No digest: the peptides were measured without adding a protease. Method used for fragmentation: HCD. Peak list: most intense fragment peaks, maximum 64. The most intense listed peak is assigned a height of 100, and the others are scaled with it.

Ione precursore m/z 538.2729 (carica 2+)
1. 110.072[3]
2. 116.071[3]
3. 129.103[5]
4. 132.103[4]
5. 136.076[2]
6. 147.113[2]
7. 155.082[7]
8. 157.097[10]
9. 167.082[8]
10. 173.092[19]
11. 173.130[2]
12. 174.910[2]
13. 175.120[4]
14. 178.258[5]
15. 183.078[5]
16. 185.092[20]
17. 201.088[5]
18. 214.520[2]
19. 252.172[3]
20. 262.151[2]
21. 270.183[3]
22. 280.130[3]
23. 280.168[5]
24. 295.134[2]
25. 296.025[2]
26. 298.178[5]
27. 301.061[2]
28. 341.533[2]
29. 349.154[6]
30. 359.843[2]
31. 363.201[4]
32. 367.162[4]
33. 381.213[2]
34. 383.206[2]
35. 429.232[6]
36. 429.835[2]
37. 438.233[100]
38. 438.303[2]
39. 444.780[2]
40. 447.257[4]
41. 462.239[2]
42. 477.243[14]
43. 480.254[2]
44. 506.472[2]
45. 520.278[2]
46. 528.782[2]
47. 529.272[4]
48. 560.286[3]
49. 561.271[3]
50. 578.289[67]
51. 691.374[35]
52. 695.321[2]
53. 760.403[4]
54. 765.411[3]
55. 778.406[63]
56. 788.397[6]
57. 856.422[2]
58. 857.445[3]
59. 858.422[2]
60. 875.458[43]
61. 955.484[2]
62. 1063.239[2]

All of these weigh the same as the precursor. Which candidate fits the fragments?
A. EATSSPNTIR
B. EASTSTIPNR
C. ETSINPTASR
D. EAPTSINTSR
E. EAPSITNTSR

(E)
The number of matched b and y ions is 4 for A, 4 for B, 2 for C, 8 for D and 10 for E.

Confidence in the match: 0.99
Assigned peaks: [(157.10, "int(PS-CO)"), (167.08, "int(PS-H2O)"), (173.09, "a_2"), (175.12, "y_1"), (183.08, "b_2-H2O"), (185.09, "int(PS)"), (201.09, "b_2"), (262.15, "y_2"), (280.13, "b_3-H2O"), (280.17, "int(PSI-H2O)"), (298.18, "int(PSI)"), (363.20, "y_3"), (367.16, "b_4-H2O"), (429.23, "y_8-H2O(2+)"), (438.23, "y_8(2+)"), (477.24, "y_4"), (529.27, "precursor-H2O(2+)"), (578.29, "y_5"), (691.37, "y_6"), (760.40, "y_7-H2O"), (778.41, "y_7"), (857.45, "y_8-H2O"), (875.46, "y_8")]